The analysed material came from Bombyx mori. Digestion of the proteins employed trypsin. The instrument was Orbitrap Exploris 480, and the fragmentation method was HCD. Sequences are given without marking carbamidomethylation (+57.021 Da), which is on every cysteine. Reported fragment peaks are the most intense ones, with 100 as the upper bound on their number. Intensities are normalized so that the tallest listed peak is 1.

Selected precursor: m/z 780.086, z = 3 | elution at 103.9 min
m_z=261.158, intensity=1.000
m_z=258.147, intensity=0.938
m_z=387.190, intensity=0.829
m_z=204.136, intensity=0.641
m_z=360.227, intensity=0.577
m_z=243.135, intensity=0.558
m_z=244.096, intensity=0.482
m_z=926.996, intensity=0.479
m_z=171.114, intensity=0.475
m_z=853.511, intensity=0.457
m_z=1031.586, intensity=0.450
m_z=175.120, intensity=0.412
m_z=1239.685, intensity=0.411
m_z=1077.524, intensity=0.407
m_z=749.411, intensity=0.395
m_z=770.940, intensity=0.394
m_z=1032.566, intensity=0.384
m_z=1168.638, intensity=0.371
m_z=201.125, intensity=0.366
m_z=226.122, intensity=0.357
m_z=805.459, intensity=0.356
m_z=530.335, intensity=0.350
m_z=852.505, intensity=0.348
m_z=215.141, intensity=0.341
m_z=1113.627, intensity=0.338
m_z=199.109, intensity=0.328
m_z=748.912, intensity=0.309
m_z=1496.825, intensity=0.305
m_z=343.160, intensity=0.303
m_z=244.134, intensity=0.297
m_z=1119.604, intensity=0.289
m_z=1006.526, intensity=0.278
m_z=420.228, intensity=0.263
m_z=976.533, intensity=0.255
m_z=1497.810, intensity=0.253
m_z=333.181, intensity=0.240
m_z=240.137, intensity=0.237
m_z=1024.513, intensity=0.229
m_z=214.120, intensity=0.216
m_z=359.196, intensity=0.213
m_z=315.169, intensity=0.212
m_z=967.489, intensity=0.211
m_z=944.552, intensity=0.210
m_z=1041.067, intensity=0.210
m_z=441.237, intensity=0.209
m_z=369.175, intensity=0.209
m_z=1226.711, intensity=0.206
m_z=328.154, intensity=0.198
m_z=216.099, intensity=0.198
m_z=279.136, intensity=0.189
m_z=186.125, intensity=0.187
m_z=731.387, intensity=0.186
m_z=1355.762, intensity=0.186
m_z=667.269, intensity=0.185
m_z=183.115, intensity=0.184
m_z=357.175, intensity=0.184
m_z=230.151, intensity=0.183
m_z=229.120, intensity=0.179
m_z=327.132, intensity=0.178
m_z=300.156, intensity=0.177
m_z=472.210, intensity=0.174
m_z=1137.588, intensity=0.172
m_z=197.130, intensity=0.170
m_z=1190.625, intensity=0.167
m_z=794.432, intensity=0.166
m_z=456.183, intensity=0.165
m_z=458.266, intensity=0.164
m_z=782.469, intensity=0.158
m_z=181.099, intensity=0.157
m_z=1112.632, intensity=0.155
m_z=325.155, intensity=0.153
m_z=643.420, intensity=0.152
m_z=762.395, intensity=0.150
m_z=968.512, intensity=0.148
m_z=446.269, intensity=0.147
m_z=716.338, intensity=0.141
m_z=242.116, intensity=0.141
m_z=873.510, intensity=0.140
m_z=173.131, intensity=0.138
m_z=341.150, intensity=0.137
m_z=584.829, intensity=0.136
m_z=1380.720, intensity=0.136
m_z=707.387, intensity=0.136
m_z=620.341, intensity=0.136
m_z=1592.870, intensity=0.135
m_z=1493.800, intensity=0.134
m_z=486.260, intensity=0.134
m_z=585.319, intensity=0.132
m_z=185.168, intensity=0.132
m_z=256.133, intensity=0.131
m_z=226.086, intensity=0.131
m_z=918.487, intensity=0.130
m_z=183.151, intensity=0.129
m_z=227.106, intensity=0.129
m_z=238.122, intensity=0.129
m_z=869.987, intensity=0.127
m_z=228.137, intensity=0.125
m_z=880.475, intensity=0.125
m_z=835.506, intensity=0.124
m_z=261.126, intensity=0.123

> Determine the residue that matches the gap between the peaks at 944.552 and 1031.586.
That is a gap of 87.034, so it matches serine (S) (residue mass 87.032).

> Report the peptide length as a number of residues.
Residue count: 23.

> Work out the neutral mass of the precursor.
The calculation (m/z − 1.00728) × 3 returns 2337.236 Da.

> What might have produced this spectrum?
SGIEVNEIGSIAHSATEIGIVNK
Match probability: 0.99
Runners-up: none

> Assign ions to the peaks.
mz,ion
230.151,a3
240.137,b3-H2O
244.134,y2-NH3
258.147,b3
261.158,y2
300.156,int. GIE
359.196,a4
360.227,y3
369.175,b4-H2O
387.190,b4
458.266,a5
472.210,int. EVNE
486.260,b5
530.335,y5
584.829,y11++
620.341,y12++
643.420,y6
748.912,y15++
749.411,y15++ M+1
805.459,y16++
869.987,y17++
873.510,y8
918.487,y18-NH3++
926.996,y18++
944.552,y9
976.533,y19++
1031.586,y10
1041.067,y20++
1168.638,y11
1239.685,y12
1496.825,y15
1592.870,y16-NH3

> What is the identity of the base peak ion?
For m/z 261.158, the assignment is y2: the last 2 residues (NK), charge 1+.

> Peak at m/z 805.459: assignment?
m/z 805.459 corresponds to y16++, i.e. the last 16 residues (IGSIAHSATEIGIVNK), charge 2+.

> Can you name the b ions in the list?
b3, b4 and b5.